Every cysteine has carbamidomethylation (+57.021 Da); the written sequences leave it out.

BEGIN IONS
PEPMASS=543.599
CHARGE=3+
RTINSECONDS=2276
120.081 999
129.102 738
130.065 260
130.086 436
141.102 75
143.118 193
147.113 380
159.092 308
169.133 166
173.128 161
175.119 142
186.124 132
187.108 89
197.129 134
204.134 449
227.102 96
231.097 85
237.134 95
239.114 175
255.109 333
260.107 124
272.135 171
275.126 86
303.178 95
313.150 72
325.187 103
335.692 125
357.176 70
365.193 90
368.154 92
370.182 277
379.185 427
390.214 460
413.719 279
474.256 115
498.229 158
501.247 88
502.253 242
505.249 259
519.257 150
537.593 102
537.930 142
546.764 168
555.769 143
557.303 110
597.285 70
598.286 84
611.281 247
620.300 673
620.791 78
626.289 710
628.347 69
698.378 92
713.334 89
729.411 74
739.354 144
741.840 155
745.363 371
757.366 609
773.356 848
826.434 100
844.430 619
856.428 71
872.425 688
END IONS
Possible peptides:
  DRPEAGFVHTEWGK, 0.99
Monoisotopic mass: 1627.7743 Da | Explained intensity: 81% | Bond coverage: 10 of 13 | Taxon: Myxococcus xanthus
Peak labels:
y(1)	147.113
y(2)	204.134
y(3)	390.214
y(4)	519.257
y(5)	620.300
y(6)	757.366
y(6)++	379.185
y(7)	856.428
y(8)++	502.253
b(2)	272.135
b(4)	498.229
b(6)	626.289
b(7)	773.356
b(8)	872.425
b(9)++	505.249
b(10)++	555.769
b(12)++	713.334
b(13)++	741.840
y(1)-H2O	129.102
y(1)-NH3	130.086
y(2)-H2O	186.124
y(2)-NH3	187.108
y(4)-H2O	501.247
y(6)-H2O	739.354
y(6)-H2O++	370.182
b(2)-NH3	255.109
b(10)-H2O++	546.764
b(11)-H2O++	611.281
a(7)	745.363
a(8)	844.430
prec-H2O+++	537.593
int PE	227.102
int TE	231.097
int VH	237.134
int HT	239.114
int HTE	368.154
imm F	120.081
imm W	159.092
prec-H2O+++ 13C	537.930

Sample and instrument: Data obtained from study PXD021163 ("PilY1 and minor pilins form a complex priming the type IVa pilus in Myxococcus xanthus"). Biological source: Myxococcus xanthus DK 1622. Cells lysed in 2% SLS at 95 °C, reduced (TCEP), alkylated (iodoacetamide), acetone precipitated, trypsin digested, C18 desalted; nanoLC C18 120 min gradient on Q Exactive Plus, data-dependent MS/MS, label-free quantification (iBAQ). Experimental condition: strain: DK1622 derivative. Proteins were cut into peptides with trypsin.